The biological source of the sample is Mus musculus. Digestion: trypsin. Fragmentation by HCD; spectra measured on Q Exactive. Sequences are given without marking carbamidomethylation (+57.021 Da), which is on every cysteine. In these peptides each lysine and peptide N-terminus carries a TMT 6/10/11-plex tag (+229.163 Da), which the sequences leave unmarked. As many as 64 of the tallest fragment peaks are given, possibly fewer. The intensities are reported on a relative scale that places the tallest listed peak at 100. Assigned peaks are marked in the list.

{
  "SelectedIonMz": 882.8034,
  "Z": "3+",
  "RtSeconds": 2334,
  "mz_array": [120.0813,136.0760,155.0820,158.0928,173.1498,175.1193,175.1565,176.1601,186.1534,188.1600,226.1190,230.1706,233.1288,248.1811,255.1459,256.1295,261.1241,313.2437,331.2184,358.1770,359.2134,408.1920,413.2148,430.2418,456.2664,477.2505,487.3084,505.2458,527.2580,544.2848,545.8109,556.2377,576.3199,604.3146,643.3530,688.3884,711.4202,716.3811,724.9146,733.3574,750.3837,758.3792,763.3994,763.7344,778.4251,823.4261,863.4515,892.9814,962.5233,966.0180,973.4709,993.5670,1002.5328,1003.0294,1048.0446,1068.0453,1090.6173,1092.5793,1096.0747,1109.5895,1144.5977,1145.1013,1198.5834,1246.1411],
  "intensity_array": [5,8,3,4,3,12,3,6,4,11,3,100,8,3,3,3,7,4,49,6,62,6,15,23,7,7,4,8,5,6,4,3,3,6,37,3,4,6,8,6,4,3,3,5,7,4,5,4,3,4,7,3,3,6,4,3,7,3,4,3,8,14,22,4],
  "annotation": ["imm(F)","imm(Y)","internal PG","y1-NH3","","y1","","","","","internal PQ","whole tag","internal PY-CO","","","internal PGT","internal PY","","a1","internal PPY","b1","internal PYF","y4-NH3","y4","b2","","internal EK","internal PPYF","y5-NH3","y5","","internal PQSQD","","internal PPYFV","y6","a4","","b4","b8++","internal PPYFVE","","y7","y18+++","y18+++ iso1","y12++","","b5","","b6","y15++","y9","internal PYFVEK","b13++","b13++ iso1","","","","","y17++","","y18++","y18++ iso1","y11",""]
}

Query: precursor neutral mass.
2645.388 Da, which is the difference m/z − 1.00728 multiplied by 3.

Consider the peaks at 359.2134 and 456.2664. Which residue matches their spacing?
Between the peaks lies a gap of 97.0530, matching proline (P), for which the residue mass is 97.0528.

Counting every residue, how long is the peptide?
19 residues in total.

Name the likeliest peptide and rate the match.
EPPYFVEKPQSQDVNPGTR, 0.99